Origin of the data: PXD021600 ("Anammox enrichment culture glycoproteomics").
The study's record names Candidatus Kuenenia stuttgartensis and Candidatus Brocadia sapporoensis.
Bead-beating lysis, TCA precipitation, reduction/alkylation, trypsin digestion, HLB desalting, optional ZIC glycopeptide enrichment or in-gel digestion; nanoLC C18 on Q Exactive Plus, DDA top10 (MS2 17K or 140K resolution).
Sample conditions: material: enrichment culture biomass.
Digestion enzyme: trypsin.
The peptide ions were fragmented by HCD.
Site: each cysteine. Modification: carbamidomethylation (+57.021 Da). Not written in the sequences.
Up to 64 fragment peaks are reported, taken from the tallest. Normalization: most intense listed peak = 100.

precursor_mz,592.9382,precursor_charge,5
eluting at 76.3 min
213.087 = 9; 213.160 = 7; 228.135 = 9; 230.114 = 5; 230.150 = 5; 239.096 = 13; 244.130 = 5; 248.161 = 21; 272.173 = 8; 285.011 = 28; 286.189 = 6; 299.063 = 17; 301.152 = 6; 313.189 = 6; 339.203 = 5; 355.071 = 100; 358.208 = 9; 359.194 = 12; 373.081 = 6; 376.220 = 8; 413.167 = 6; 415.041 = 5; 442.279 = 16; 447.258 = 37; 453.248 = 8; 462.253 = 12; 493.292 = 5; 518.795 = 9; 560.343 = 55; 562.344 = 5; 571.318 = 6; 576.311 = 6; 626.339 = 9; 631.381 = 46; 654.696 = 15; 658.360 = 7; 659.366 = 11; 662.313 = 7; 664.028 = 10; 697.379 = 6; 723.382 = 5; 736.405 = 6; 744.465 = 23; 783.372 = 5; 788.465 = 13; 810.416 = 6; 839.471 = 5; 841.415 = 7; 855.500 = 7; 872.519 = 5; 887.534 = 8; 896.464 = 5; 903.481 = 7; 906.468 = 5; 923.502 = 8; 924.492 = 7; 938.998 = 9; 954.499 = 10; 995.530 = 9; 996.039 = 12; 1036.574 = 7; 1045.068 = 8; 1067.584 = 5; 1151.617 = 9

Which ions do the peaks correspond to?
y2+ +TK: 248.16
y3+ +Q: 376.22
y4+ +A: 447.26
y5+ +L: 560.34
y6+ +A: 631.38
y7+ +L: 744.47
y8+ +Q: 872.52
b4+: 493.29
b6+ +TE: 723.38
b7+ +S: 810.42
b8+ +L: 923.50
b8++: 462.25
b9+ +L: 1036.57
b9++: 518.80
b10+ +D: 1151.62
b10++: 576.31
b16++: 903.48
b17++ +A: 939.00
b17+++: 626.34
b18++ +L: 995.53
b18+++: 664.03
b19++ +V: 1045.07
y2-H2O+: 230.15
y3-H2O+: 358.21
y3-NH3+: 359.19
y8-NH3+: 855.50
b3-NH3+: 339.20
b8-NH3+: 906.47
b8-H2O++: 453.25
int PD: 213.09
int LV: 213.16
int LN: 228.14
int QT: 230.11
int DK: 244.13
int DKG: 301.15
int QLA: 313.19
int PDEA: 413.17
b18++ iso1: 996.04

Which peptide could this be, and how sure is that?
KLNHTESLLDKGKPDEALVQLALAQTK [99%]

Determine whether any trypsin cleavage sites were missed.
2; cleavage was missed after K1 and K11.